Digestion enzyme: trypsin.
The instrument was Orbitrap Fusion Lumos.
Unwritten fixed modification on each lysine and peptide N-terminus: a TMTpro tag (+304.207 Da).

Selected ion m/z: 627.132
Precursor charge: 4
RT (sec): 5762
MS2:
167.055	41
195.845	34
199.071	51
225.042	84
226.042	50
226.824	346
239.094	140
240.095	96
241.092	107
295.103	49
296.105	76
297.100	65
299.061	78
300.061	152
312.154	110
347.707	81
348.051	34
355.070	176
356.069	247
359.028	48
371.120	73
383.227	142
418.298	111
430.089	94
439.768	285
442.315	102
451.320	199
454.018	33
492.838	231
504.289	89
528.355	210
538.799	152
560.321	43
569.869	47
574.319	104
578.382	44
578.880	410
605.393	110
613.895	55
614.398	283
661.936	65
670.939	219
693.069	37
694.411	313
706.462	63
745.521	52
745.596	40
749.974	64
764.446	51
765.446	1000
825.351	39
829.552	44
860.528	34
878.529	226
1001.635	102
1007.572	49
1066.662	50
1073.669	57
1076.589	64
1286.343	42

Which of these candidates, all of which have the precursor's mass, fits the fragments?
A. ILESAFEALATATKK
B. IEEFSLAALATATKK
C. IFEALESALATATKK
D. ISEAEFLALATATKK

Answer: C
A count of matched b and y ions gives 9 for A, 9 for B, 14 for C and 9 for D.

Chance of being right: 99%
Ions assigned: b1 = 418.298, y2 2+ = 442.315, y1 = 451.320, y3 2+ = 492.838, y4 2+ = 528.355, y5-H2O 2+ = 569.869, y5 2+ = 578.880, y6-H2O 2+ = 605.393, y6 2+ = 614.398, y7-H2O 2+ = 661.936, y7 2+ = 670.939, b3 = 694.411, y8 2+ = 706.462, y9 2+ = 749.974, b4 = 765.446, b5-H2O = 860.528, b5 = 878.529, b6 = 1007.572, b7-H2O = 1076.589